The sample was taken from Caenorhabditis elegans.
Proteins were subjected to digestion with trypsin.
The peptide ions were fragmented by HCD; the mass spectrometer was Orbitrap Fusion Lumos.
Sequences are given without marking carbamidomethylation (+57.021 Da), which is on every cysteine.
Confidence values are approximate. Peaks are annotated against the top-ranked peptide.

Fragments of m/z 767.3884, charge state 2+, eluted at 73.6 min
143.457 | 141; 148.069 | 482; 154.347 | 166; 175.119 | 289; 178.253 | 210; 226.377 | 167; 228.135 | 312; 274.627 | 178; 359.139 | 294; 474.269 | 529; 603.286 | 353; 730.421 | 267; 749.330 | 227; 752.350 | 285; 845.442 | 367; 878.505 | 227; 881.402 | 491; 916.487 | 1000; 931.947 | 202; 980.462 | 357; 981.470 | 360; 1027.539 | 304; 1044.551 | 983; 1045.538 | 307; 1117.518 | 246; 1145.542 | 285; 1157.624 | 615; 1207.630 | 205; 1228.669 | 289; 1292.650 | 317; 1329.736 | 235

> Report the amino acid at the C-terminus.
Residue: arginine (R).

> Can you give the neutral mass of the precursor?
1532.762 Da. Working: subtract the proton mass 1.00728 from the m/z, then multiply by 2.

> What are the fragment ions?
[(175.119, "y1 +R"), (730.421, "y6"), (845.442, "y7 +D"), (916.487, "y8 +A"), (1044.551, "y9 +Q"), (1157.624, "y10 +L"), (1228.669, "y11 +A"), (1329.736, "y12 +T"), (359.139, "b4-H2O"), (228.135, "internal VQ")]

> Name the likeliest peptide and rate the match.
GM(+15.99)TALQADTVQNLR
Confidence in the match: near certain, 99%
Could also be: n/a

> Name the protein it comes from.
Defective in cullin neddylation protein 1 (dcn-1, Q9U3C8), residues 128 to 141.